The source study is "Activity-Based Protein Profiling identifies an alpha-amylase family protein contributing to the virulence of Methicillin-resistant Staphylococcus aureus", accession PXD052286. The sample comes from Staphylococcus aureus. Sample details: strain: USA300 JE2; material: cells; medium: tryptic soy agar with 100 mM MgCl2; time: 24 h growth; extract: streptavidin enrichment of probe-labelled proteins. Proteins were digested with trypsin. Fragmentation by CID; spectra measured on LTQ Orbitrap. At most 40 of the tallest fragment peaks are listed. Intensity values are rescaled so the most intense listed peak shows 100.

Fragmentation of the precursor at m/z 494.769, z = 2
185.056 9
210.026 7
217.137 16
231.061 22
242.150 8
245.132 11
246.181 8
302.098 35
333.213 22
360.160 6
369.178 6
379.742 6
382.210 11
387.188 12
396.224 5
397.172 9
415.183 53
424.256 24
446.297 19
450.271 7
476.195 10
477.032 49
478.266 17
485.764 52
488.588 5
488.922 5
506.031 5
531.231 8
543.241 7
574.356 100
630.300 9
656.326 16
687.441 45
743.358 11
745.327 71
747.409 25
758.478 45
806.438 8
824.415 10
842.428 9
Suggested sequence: DDAIQLSVK
Match probability: 99%
Modifications: none
Formula: C42H73N11O16
Calculated mass: 987.5237 Da
Matched intensity: 61%
Cleavages seen: 7 of 8
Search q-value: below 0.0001
Order taken from the database: none
Assigned peaks: 231.061 is b2, 242.150 is internal IQ, 246.181 is y2, 302.098 is b3, 333.213 is y3, 379.742 is y7 2+, 387.188 is a4, 397.172 is b4-H2O, 415.183 is b4, 446.297 is y4, 485.764 is prec-H2O 2+, 543.241 is b5, 574.356 is y5, 656.326 is b6, 687.441 is y6, 743.358 is b7, 758.478 is y7, 824.415 is b8-H2O, 842.428 is b8